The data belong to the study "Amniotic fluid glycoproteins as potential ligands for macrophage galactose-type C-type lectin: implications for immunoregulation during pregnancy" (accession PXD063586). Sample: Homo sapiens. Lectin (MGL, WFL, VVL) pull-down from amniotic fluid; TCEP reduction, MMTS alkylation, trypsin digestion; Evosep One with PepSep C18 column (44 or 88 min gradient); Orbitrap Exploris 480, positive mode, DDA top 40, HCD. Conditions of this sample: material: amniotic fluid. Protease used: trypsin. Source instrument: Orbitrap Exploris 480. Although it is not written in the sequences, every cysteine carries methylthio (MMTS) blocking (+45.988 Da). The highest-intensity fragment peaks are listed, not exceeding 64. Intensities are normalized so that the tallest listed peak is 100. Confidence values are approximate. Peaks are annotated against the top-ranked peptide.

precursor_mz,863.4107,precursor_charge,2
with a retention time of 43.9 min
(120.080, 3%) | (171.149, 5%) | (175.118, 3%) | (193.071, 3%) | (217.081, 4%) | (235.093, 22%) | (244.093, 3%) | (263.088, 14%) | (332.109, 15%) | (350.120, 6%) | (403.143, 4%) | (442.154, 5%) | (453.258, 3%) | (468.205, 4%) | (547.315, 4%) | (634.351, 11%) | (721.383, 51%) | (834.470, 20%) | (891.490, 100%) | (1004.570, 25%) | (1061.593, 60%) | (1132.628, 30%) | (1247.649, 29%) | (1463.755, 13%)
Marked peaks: 175.118 -> y1 +R, 547.315 -> y5, 634.351 -> y6 +S, 721.383 -> y7 +S, 834.470 -> y8 +I, 891.490 -> y9 +G, 1004.570 -> y10 +L, 1061.593 -> y11 +G, 1132.628 -> y12 +A, 1247.649 -> y13 +D, 263.088 -> b2 +CL, 350.120 -> b3 +S, 332.109 -> b3-H2O, 235.093 -> a2, 217.081 -> int(SE), 244.093 -> int(DAG), 403.143 -> int(SEDA)
Likeliest peptide: CLSEDAGLGISSTASLR (confidence 99%)
Formula: C69H120N20O27S2
Error: -0.3 ppm
Explained intensity: 92%
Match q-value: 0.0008
Precursor neutral mass: 1724.807 Da
Cleavage: one end was not made by the enzyme
Residues the ladder does not order: C1-L2, T13-L16